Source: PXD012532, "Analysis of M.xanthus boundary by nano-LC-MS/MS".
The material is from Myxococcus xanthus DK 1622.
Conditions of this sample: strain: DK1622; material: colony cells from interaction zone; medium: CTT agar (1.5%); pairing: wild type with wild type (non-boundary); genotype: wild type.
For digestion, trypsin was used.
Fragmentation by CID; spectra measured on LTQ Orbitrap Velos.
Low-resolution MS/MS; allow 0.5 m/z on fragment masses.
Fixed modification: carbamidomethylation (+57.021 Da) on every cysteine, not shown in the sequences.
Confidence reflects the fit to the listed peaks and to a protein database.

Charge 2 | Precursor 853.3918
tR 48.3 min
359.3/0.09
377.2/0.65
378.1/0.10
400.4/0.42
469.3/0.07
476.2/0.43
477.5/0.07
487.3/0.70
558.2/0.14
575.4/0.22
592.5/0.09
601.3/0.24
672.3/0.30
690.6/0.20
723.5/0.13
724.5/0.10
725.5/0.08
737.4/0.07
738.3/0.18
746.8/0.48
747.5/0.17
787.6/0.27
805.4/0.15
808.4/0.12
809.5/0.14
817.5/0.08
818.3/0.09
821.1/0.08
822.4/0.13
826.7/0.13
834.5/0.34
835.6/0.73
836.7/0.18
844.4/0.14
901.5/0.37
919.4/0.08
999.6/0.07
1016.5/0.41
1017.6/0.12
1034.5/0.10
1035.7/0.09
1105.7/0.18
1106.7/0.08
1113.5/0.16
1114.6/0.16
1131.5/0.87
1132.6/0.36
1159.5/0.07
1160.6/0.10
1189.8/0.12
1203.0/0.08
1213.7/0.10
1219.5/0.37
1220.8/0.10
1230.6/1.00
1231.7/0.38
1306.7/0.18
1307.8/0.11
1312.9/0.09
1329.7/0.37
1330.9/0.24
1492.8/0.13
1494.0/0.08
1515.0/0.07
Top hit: NVYVVDDGGDANSPQR
Match probability: 99%
Mods: none | Precursor error: -0.8 ppm | Matched intensity: 70% | From protein: Lipoprotein (MXAN_0283, Q1DFL0) | Species: Myxococcus xanthus | Residues the ladder does not order: N1-V2, P14-R16
What each peak is: y12+ (1230.6); y11+ (1131.5); y4+ (487.3); b3+ (377.2); y14++ (746.8); b4+ (476.2); y3+ (400.4); y10+ (1016.5); y12+ isotope (1231.7); b12+ (1219.5); y9+ (901.5); y13+ (1329.7); y11+ isotope (1132.6); y6+ (672.3); y5+ (601.3); b5+ (575.4); b6+ (690.6); b13+ (1306.7); b11+ (1105.7); y11-NH3+ (1114.6); y11-H2O+ (1113.5); b7+ (805.4); b5-NH3+ (558.2); y14+ (1492.8); y10+ isotope (1017.6); b13+ isotope (1307.8); b3+ isotope (378.1); b10+ (1034.5); y12-NH3+ (1213.7); b3-H2O+ (359.3); b11+ isotope (1106.7); b9+ (919.4); y14+ isotope (1494.0); y4-H2O+ (469.3); y10-NH3+ (999.6)